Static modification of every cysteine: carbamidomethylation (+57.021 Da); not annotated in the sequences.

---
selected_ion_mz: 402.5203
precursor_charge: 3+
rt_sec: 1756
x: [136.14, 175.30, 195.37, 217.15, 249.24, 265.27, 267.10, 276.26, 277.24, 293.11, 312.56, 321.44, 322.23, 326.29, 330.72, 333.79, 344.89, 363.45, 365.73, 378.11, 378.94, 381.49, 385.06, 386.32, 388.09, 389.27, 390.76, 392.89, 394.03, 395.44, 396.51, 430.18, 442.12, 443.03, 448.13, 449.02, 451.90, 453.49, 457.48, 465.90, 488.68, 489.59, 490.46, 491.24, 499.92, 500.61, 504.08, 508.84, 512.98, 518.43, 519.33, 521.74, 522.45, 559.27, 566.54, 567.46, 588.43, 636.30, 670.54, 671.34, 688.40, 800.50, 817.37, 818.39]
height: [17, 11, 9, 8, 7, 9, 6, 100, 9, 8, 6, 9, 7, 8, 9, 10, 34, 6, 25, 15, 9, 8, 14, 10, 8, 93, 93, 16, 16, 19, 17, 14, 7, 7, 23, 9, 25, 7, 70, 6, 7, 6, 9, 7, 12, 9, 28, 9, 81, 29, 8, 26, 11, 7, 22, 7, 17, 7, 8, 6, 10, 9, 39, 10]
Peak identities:
- y1, 175.30
- y2, 276.26
- y3, 389.27
- y3²⁺, 195.37
- y4, 518.43
- y7²⁺, 457.48
- y8²⁺, 521.74
- b2, 293.11
- b3, 430.18
- b4, 559.27
- b5, 688.40
- b5²⁺, 344.89
- b6, 817.37
- b7²⁺, 465.90
- y8-H2O²⁺, 512.98
- a2, 265.27
- Y immonium, 136.14
- y4 iso1, 519.33
- b6 iso1, 818.39
Ranking: {"YEHEEEITR": 0.99}
Modified residues: none
Calculated monoisotopic mass: 1204.5360 Da
Precursor mass error: +2.5 ppm
Intensity explained: 50%
Backbone bonds with an ion: 8 of 8
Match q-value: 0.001
Protein match: Histone acetyltransferase type B subunit 2 (HAT2, P39984)
Residues: 115-123
Organism: Saccharomyces cerevisiae
Order not shown by the fragments: none

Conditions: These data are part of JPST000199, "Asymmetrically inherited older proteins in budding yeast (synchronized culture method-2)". Species sampled: Saccharomyces cerevisiae. Conditions of this sample: run type: fraction series; material: daughter cells; time: one synchronized cell cycle from virgin G1 cells; fraction: 3. Peptides were produced with trypsin as the protease. The instrument used was LTQ Orbitrap. Expect fragment mass errors of up to 0.5 m/z.